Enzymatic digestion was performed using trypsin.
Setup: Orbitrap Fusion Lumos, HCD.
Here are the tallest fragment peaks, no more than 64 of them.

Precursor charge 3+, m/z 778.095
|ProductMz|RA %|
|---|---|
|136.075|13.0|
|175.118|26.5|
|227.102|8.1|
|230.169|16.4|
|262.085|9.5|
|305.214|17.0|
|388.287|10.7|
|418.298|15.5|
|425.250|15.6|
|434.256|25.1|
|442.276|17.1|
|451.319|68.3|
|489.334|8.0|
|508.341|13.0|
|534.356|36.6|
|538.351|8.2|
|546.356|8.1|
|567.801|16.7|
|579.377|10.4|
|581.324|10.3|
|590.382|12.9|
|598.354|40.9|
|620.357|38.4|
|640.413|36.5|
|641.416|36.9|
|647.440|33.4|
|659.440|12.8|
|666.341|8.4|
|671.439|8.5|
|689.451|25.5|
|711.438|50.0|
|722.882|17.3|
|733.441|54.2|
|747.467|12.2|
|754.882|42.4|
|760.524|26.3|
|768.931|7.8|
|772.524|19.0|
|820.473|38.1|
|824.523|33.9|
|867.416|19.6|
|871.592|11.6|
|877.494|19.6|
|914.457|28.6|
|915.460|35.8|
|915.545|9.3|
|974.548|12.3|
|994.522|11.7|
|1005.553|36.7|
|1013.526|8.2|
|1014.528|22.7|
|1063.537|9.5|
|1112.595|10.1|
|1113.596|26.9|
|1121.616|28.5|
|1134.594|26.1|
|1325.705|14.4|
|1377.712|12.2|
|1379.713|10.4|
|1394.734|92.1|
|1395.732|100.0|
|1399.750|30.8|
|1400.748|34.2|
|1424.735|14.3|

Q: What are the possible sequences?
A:
* (tmtpro)-LSDISGQEM(ox)NLLLM(ox)K(tmtpro): 99%

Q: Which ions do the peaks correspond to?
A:
305.214,cleaved tag
418.298,b1
451.319,y1
534.356,y2-CH4SO
581.324,y2-NH3
598.354,y2
620.357,b3
647.440,y3-CH4SO
711.438,y3
733.441,b4
760.524,y4-CH4SO
820.473,b5
824.523,y4
877.494,b6
1005.553,b7
1134.594,b8

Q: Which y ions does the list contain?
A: y1, y2, y3 and y4.